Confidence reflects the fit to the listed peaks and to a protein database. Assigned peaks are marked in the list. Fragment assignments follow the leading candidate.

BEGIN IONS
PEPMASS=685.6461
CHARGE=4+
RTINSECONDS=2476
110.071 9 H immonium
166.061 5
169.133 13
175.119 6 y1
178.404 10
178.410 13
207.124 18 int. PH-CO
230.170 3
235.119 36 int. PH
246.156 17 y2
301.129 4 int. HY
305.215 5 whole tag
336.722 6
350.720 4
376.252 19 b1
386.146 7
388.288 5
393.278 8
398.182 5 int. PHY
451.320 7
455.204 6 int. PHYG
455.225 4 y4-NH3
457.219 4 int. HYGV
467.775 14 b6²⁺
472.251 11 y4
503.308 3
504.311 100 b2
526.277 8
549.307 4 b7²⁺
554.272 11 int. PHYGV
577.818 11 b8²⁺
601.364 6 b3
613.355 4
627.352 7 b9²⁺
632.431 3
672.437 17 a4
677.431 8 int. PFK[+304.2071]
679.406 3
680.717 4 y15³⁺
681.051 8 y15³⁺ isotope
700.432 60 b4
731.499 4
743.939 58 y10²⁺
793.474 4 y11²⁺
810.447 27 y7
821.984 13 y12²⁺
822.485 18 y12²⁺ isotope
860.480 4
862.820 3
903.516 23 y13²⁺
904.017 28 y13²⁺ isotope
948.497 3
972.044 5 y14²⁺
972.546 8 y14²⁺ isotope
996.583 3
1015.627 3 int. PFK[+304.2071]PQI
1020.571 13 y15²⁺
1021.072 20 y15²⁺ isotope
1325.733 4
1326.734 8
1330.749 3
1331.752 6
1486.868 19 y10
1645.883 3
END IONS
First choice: [+304.2071]-AQPVPHYGVPFK[+304.2071]PQIPEAR
Confidence: 99%
Chemical formula: C116[13C]14H201N29[15N]4O31
Theoretical neutral mass: 2738.5517 Da
Precursor mass error: +1.3 ppm
Matched intensity: 82%
Bond coverage: 13 of 18
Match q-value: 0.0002
Protein: Targeting protein for Xklp2 (TPX2, Q9ULW0)
Residues: 513-531
Species: Homo sapiens
Neutral mass: 2738.555 Da

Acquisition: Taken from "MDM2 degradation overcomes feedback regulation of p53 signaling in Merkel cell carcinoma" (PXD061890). Sample source (organism): Homo sapiens. Cleaved with trypsin. Run on Orbitrap Fusion Lumos, fragmented with HCD.